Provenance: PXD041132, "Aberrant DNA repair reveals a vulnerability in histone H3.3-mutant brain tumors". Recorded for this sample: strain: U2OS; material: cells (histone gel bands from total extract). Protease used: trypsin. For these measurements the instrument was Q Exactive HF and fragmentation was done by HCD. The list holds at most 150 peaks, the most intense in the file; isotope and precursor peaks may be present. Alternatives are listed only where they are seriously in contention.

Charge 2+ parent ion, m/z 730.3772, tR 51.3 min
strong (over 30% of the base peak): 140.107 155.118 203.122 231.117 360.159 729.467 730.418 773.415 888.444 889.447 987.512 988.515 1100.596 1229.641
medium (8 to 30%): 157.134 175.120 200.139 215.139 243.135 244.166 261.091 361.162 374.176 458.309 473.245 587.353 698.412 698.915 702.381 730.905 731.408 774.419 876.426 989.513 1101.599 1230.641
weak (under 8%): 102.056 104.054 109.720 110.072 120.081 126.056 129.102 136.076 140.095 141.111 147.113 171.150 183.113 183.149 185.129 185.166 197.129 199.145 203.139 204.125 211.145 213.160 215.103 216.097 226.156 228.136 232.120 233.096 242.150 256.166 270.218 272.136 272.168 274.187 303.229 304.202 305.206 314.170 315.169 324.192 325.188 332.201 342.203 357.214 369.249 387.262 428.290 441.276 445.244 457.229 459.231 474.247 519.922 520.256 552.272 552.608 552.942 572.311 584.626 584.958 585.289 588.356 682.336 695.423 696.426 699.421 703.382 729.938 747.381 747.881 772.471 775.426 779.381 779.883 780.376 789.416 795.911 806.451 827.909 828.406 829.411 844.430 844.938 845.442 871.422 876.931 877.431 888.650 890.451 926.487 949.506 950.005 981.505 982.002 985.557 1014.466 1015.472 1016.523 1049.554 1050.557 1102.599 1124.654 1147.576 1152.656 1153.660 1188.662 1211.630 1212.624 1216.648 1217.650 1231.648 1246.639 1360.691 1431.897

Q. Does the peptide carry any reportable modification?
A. Affirmative: propionylation on K10.

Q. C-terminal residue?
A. R = arginine.

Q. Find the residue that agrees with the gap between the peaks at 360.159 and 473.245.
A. The gap amounts to 113.086; the matching residue is leucine or isoleucine (L/I) at residue mass 113.084.

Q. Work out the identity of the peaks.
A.
102.056 → imm E
104.054 → imm M
175.120 → y1
185.166 → int. IV-28
203.122 → a2
204.125 → a2 13C
213.160 → int. IV
215.103 → int. VD
215.139 → int. EI-28
231.117 → b2
232.120 → b2 13C
233.096 → int. ME-28
243.135 → int. EI
261.091 → int. ME
274.187 → y2
314.170 → int. EK[Propionyl]
324.192 → int. EIV-18
342.203 → int. EIV
360.159 → b3
361.162 → b3 13C
374.176 → int. MEI
457.229 → int. EIVD
458.309 → y3
473.245 → b4
474.247 → b4 13C
572.311 → b5
587.353 → y4
588.356 → y4 13C
702.381 → y5
703.382 → y5 13C
773.415 → y6
774.419 → y6 13C
775.426 → y6 13C2
871.422 → y7-17
888.444 → y7
889.447 → y7 13C
890.451 → y7 13C2
987.512 → y8
988.515 → y8 13C
989.513 → y8 13C2
1100.596 → y9
1101.599 → y9 13C
1102.599 → y9 13C2
1211.630 → y10-18
1212.624 → y10-18 13C
1229.641 → y10
1230.641 → y10 13C
1231.648 → y10 13C2
1360.691 → y11

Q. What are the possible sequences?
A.
1. VMEIVDADEK[Propionyl]VR: 90%

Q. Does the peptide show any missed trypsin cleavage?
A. No missed cleavages.

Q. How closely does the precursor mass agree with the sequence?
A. Theory gives m/z 730.3767; the error is then +0.7 ppm.

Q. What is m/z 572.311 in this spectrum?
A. Assignment for m/z 572.311: b5, i.e. the first 5 residues (VMEIV), charge 1+.